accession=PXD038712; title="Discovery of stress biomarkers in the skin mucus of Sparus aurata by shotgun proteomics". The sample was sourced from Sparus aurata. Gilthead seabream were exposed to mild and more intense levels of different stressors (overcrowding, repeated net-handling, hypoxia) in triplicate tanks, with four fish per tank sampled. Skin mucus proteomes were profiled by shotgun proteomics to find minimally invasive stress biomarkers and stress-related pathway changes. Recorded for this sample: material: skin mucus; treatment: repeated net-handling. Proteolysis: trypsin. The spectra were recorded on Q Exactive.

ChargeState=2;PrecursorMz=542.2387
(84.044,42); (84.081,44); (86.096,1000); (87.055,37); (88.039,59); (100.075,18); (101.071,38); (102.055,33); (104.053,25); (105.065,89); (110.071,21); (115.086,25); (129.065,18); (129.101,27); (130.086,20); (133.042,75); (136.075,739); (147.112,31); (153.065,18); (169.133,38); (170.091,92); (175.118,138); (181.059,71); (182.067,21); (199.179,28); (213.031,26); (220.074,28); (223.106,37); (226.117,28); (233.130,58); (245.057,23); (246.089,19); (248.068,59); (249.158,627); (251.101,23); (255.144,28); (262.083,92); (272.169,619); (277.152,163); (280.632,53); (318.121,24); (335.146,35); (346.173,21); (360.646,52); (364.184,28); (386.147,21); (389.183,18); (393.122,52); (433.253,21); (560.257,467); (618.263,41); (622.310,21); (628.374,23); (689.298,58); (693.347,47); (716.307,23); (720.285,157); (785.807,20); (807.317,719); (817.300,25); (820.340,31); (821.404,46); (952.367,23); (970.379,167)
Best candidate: IYSC[Carbamidomethyl]PQC[Carbamidomethyl]R - 0.99
Elemental formula: C44H70N14O14S2
Monoisotopic mass: 1082.4637 Da
Intensity explained: 70%
Backbone bonds with an ion: 6 of 7
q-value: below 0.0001
Identified fragments: imm Q-NH3 (84.044); imm L/I (86.096); imm Q (101.071); imm C(cam) (133.042); imm Y (136.075); y1 (175.118); int(SC[Carbamidomethyl]-CO) (220.074); int(YS-CO) (223.106); int(PQ) (226.117); int(SC[Carbamidomethyl]) (248.068); a2 (249.158); int(YS) (251.101); b2 (277.152); y4²⁺ (280.632); y2-NH3 (318.121); y2 (335.146); b3-H2O (346.173); y5²⁺ (360.646); b3 (364.184); int(C[Carbamidomethyl]PQ) (386.147); y4 (560.257); y5 (720.285); y6 (807.317); y7-H2O (952.367); y7 (970.379)